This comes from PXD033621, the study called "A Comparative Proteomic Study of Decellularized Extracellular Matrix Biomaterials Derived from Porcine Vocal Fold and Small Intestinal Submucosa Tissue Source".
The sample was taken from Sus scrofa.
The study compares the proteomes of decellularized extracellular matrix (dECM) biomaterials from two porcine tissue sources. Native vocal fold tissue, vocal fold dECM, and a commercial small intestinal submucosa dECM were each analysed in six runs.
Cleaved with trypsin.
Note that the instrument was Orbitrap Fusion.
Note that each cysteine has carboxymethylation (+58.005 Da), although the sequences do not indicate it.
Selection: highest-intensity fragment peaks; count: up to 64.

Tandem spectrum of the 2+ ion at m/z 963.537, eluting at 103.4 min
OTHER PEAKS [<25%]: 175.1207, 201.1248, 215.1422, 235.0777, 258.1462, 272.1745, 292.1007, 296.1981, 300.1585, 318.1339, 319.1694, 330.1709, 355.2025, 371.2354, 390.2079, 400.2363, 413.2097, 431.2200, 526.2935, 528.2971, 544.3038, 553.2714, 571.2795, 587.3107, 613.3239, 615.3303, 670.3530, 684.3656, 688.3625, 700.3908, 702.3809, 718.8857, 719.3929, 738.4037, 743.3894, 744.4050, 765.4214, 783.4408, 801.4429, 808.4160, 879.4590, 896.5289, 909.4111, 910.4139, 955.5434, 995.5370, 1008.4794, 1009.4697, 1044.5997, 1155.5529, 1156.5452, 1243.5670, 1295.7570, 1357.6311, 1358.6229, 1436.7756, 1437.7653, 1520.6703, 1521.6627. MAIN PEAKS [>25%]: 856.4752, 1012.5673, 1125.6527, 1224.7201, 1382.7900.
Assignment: LTTDLSAVLGVLQSQQPR, probability 99%
PTMs: none
Elemental formula: C83H144N24O28
Explained intensity: 72%
Cleavages seen: 15 of 17
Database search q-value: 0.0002
Ion assignments:
175.1207,y1
201.1248,int. LS
215.1422,b2
258.1462,int. SAV
272.1745,y2
318.1339,int. TTD
330.1709,int. TDL
371.2354,int. LSAV
400.2363,y3
413.2097,b4-18
431.2200,b4
526.2935,b5-18
528.2971,y4
544.3038,b5
613.3239,b6-18
615.3303,y5
684.3656,b7-18
702.3809,b7
743.3894,y6
783.4408,b8-18
801.4429,b8
856.4752,y7
896.5289,b9-18
955.5434,y8
995.5370,y9-17
1012.5673,y9
1125.6527,y10
1224.7201,y11
1295.7570,y12
1382.7900,y13